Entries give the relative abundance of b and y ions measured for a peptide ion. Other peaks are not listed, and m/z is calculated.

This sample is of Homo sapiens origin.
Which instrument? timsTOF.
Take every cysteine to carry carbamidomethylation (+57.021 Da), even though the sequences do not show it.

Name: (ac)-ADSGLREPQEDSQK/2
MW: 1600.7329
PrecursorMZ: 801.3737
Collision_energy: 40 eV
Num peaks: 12
362.203 100 y3
373.135 86 b4
606.273 41 y5
642.321 67 b6
734.332 75 y6
771.363 9 b7
831.384 62 y7
996.474 27 b9
1125.517 56 b10
1229.612 37 y10
1240.544 47 b11
1327.576 47 b12

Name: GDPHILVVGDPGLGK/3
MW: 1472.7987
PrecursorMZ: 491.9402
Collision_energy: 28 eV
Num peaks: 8
366.706 54 b7++
407.167 39 b4
471.293 100 y5
520.251 34 b5
633.336 34 b6
643.341 45 y7
732.404 40 b7
831.472 49 b8

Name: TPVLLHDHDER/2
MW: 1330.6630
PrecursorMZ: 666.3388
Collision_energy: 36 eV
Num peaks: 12
298.176 49 b3
304.162 56 y2
411.260 75 b4
524.344 100 b5
556.247 62 y4
671.274 41 y5
776.430 69 b7
808.333 53 y6
921.417 32 y7
1028.516 34 b9
1034.501 36 y8
1133.570 12 y9